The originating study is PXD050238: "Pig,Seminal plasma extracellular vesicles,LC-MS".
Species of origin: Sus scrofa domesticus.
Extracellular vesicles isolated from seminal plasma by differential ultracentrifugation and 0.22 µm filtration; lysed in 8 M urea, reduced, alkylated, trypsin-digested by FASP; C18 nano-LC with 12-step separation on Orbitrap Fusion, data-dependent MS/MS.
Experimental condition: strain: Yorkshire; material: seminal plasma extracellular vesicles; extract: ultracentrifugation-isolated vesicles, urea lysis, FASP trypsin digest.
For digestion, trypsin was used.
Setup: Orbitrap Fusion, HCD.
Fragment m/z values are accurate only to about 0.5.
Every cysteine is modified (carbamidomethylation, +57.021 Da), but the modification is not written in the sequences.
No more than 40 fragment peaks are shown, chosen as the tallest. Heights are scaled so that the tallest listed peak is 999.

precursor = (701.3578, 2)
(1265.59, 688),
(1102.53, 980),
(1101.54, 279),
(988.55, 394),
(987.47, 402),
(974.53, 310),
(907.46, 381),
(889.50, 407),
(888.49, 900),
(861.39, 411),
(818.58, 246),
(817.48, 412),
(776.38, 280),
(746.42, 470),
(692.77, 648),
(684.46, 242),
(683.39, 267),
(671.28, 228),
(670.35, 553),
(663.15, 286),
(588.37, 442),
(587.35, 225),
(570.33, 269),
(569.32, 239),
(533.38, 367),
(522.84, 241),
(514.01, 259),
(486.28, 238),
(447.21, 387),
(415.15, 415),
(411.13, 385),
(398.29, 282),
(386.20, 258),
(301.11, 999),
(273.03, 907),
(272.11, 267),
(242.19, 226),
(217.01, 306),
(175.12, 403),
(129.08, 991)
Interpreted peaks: y9 (1102.53), y7 (888.49), y5 (670.35), b4 (415.15), y6 (817.48), y7 isotope (889.50), y1 (175.12), y8 (987.47), y4 (533.38), b4-NH3 (398.29), y2 or a3 (272.11), y3 (386.20), y6 isotope (818.58), a5 (486.28), y5 isotope (671.28)
Match: KGNDVAFHFNPR
Chance of being right: 99%
Next best: none close
Theoretical neutral mass: 1400.6949 Da | Explained intensity: 38% | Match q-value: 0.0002